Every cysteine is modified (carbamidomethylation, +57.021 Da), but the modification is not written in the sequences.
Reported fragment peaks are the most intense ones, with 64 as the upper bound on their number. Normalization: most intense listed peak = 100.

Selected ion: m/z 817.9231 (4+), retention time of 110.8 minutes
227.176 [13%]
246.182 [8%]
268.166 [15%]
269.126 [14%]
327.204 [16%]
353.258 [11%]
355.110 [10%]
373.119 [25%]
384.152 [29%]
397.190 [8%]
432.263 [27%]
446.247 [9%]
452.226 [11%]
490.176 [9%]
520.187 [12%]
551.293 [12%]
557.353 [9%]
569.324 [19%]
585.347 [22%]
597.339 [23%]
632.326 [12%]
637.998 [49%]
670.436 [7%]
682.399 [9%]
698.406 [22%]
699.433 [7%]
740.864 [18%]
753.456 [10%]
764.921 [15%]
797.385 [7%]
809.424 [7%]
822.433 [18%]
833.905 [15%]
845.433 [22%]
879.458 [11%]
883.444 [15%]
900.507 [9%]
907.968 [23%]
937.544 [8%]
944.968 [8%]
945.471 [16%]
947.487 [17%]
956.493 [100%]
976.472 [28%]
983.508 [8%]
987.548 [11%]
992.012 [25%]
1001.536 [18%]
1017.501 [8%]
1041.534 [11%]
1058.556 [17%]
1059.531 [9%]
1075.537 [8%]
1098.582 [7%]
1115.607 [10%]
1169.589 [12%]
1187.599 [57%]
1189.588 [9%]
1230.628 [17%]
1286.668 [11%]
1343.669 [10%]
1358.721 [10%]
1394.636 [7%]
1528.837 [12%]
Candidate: LGPLGFLSTGDEVAPGNN[Deamidated]GLKDQSFALHWVK
Probability: 0.98
Next best: none close
Calculated monoisotopic mass: 3267.6564 Da
Precursor error: +2.1 ppm
Cleavages seen: 19 of 30
From protein: Carboxylic ester hydrolase (Bmcce-7, E1CGA6)
Position in protein: 154-184
Taxon: Bombyx mori
Observed mass: 3267.663 Da
Residues whose order the peaks leave open: L1-P3, L4-F6, L7-D11, G19-L20, F25-A26, V30-K31
Peak identities: y2 +VK = 246.182, y3 +W = 432.263, y4 +H = 569.324, y5 +L = 682.399, y7 +FA = 900.507, y8 +S = 987.548, y9 +Q = 1115.607, y10 +D = 1230.628, y11 +K = 1358.721, y13 +GL = 1528.837, y13++ = 764.921, y14++ +N[Deamidated] = 822.433, y15++ +N = 879.458, y16++ +G = 907.968, y17++ +P = 956.493, y17+++ = 637.998, y18++ +A = 992.012, b3 +LGP = 268.166, b6 +LGF = 585.347, b11 = 1058.556, b12 +E = 1187.599, b13 +V = 1286.668, y9-NH3 = 1098.582, y17-H2O++ = 947.487, y18-NH3++ = 983.508, b12-H2O = 1169.589, internal PGN = 269.126, internal PGNN[Deamidated] = 384.152

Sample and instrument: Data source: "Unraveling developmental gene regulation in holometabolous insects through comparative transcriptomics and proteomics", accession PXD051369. The sample analysed here came from Bombyx mori. The sample: material: whole animal; time: pupa, day 3 post-pupation; stage: pupa. Proteolysis: trypsin. Precursors were fragmented using HCD; instrument: Orbitrap Exploris 480.